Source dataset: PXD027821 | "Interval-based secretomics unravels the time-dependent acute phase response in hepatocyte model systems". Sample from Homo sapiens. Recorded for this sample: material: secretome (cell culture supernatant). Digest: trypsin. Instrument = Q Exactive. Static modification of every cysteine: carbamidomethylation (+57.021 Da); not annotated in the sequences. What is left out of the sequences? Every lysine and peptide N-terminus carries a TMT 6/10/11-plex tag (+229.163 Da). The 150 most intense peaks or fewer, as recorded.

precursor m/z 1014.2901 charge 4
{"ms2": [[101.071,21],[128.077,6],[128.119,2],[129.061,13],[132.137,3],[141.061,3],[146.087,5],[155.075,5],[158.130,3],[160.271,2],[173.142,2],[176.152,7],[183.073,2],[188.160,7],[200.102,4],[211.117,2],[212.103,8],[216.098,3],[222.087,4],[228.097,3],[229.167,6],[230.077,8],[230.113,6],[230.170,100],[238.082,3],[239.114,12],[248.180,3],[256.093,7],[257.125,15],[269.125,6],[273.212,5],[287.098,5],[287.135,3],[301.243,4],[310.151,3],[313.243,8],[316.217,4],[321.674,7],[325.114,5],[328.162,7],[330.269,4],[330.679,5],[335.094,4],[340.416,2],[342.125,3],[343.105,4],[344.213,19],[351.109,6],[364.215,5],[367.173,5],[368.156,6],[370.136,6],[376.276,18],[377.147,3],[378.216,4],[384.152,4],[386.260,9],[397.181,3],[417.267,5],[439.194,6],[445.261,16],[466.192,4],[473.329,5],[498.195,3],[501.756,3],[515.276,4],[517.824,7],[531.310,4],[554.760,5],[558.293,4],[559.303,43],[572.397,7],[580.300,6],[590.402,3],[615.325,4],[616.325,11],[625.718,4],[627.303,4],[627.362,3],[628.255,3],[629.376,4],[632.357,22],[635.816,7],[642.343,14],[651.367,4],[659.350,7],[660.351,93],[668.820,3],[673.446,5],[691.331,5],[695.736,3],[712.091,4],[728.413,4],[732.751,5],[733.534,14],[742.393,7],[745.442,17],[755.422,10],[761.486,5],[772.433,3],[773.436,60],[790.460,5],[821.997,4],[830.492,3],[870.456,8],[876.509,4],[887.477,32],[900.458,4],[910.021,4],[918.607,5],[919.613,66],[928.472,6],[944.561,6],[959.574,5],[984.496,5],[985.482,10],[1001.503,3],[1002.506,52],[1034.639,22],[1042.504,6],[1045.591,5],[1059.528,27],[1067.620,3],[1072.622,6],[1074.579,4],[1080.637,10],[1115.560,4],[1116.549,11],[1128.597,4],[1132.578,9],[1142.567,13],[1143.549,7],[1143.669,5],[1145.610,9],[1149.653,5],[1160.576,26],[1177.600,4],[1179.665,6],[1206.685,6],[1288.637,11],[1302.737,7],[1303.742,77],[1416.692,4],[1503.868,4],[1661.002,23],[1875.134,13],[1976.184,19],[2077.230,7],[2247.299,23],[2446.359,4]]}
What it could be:
* NTNTINN(+0.98)GTQQQAQSM(+15.99)TTTIKPGDDWKK (99%)
PTMs: deamidation on N7 and oxidation on M16
Precursor error: +1.6 ppm
Explained intensity: 69%
Bond coverage: 21 of 27
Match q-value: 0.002
Protein match: Probable ATP-dependent RNA helicase DDX6 (DDX6, P26196)
Organism: Homo sapiens
Measured neutral mass: 4053.131 Da
Annotated peaks:
101.071 → imm Q
200.102 → int. QA
212.103 → int. TQ-H2O
216.098 → int. TN
230.077 → int. NN(+0.98)
230.113 → int. TQ
230.170 → cleaved tag
257.125 → int. QQ
269.125 → int. GTQ-H2O
287.098 → int. NN(+0.98)G
287.135 → int. GTQ
316.217 → a1+
328.162 → int. QQA
344.213 → b1+
376.276 → y1+
417.267 → a2+
445.261 → b2+
517.824 → y4++
531.310 → a3+
559.303 → b3+
572.397 → int. TIK
625.718 → y10+++
632.357 → a4+
642.343 → b4-H2O+
660.351 → b4+
673.446 → int. TTIK
733.534 → y2+
745.442 → a5+
755.422 → b5-H2O+
773.436 → b5+
821.997 → y8-H2O++
870.456 → b6-NH3+
887.477 → b6+
919.613 → y3+
928.472 → int. PGDDWK
984.496 → b7-H2O+
985.482 → b7-NH3+
1002.506 → b7+
1034.639 → y4+
1042.504 → b8-NH3+
1059.528 → b8+
1132.578 → a9+
1142.567 → b9-H2O+
1143.549 → b9-NH3+
1160.576 → b9+
1206.685 → y6+
1288.637 → b10+
1303.742 → y7+
1416.692 → b11+
1661.002 → y8+
1875.134 → y10+
1976.184 → y11+
2077.230 → y12+
2247.299 → y14-CH4SO+